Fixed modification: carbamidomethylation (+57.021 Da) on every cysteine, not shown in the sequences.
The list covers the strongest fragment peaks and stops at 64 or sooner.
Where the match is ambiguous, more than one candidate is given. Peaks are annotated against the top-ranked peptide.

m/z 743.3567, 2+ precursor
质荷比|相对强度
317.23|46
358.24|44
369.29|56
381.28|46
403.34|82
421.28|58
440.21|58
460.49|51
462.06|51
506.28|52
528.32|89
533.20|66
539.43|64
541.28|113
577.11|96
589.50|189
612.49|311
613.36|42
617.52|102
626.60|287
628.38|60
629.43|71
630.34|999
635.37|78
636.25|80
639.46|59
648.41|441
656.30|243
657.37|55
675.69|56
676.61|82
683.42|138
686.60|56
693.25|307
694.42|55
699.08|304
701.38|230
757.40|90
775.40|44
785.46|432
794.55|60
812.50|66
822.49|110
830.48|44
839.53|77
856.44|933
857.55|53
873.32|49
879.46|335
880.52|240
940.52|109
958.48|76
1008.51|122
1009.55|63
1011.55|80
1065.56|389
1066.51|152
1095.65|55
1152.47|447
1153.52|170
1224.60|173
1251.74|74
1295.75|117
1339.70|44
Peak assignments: 533.20 y6, 630.34 y7, 701.38 y8, 830.48 y9, 958.48 y10, 528.32 b5, 656.30 b6, 785.46 b7, 856.44 b8, 1095.65 b11, 1224.60 b12, 1295.75 b13, 683.42 y8-H2O, 812.50 y9-H2O, 940.52 y10-H2O, 1011.55 y11-H2O, 440.21 b4-NH3, 639.46 b6-NH3, 839.53 b8-NH3, 628.38 a6, 757.40 a7, 657.37 b6 isotope, 857.55 b8 isotope
ID: VVEEAQEAPAAEATA
Reliability: 0.99
Alternative assignments: none
Mods: none | Formula: C62H100N16O26 | Calculated monoisotopic mass: 1484.6995 Da | Precursor mass error: -0.4 ppm | Stretches of unproven order: V1-A5, T14-A15

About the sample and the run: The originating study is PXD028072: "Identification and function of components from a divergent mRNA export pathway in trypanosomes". The sample analysed here came from Trypanosoma cruzi Dm28c. Recorded for this sample: strain: Dm28c; treatment: pull-down bait TceIF4AIII. Digestion of the proteins employed trypsin. Instrument of acquisition: LTQ Orbitrap XL ETD. Fragments were measured at unit resolution, so match them within 0.5 m/z.